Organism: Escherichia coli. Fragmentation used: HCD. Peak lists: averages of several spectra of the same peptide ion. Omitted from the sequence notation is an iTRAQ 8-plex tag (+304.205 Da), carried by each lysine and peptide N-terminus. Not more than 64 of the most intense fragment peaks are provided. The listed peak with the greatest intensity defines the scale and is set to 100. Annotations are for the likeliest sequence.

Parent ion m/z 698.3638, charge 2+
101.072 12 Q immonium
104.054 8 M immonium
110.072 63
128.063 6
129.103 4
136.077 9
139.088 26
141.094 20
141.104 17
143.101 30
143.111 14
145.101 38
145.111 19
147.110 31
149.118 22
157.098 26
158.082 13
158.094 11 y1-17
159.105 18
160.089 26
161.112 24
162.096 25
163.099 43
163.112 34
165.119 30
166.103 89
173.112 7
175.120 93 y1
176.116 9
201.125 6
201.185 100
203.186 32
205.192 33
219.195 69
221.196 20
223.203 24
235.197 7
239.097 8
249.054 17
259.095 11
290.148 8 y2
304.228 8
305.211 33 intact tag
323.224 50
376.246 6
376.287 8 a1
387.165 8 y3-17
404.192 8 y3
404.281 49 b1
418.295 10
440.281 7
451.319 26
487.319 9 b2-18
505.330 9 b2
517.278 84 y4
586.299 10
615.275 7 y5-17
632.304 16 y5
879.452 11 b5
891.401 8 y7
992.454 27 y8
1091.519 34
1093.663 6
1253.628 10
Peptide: VTMQN[Deamidated]LNDR
ID confidence: 99%
Chemical formula: C50[13C]7H98N17[15N]O20S | Explained intensity: 26% | Residues whose order the peaks leave open: M3-Q4